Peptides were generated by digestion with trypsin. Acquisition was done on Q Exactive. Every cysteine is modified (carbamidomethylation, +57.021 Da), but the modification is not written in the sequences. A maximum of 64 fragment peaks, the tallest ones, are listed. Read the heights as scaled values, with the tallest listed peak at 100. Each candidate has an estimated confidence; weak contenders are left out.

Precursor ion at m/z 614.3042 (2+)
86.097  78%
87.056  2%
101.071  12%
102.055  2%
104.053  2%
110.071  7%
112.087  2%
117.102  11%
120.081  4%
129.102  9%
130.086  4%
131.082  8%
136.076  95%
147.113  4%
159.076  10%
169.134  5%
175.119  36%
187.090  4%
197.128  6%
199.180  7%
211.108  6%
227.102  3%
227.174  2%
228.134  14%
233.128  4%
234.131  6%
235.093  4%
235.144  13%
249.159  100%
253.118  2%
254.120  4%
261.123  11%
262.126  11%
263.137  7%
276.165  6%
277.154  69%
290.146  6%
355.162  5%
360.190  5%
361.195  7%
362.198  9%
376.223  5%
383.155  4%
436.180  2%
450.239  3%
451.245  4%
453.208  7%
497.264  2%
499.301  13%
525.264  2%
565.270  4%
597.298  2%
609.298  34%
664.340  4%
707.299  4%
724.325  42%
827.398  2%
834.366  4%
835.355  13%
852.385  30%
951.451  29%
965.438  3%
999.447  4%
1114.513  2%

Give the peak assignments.
y1 = 175.119 | y2 = 290.146 | y3 = 453.208 | y5 = 609.298 | y6 = 724.325 | y7 = 852.385 | y8 = 951.451 | y9 = 1114.513 | b2 = 277.154 | b3 = 376.223 | y3-NH3 = 436.180 | y6-NH3 = 707.299 | y7-H2O = 834.366 | y7-NH3 = 835.355 | a2 = 249.159 | int(VQ) = 228.134 | int(YV-CO) = 235.144 | int(YV) = 263.137 | L/I immonium = 86.097 | Q immonium = 101.071 | R-NH3 immonium = 112.087 | Y immonium = 136.076

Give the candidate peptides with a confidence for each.
- LYVQDGVYDR (99%)

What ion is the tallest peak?
The peak at m/z 249.159 is the ion a2, which here means the first 2 residues (LY), charge 1+, minus CO.